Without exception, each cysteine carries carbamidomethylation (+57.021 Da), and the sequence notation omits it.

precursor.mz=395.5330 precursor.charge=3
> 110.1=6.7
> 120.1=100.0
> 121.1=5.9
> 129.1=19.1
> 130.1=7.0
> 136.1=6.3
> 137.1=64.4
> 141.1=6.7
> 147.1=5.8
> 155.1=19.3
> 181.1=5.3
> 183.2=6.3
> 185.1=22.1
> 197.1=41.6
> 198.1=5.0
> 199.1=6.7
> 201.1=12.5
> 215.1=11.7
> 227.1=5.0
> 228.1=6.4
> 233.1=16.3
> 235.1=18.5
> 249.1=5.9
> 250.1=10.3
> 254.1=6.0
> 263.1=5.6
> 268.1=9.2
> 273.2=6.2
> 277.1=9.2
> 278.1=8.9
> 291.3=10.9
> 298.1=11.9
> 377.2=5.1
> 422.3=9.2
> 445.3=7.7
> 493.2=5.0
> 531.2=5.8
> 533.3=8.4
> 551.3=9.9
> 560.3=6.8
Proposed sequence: ELEDFEMK[Label:13C(6)15N(2)]K[Label:13C(6)15N(2)] (very high, 98%)
Calculated mass: 1183.5766 Da | Precursor mass error: +0.5 ppm | Share of listed intensity explained: 46% | Backbone bonds with an ion: 4 of 8 | Protein's organism: Homo sapiens | Residues the ladder does not order: E1-F5
Annotated peaks: 120.1 (immonium F), 137.1 (y1-H2O+), 155.1 (y1+), 215.1 (a2+), 235.1 (b4-H2O++), 273.2 (y2-H2O+), 291.3 (y2+), 422.3 (y3+), 551.3 (y4+)

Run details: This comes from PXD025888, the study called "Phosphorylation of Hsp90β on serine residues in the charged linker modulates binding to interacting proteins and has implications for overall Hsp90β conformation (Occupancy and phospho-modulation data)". The sample analysed here came from Homo sapiens. Instrument = Orbitrap Fusion. Fragment tolerance: 0.5 m/z.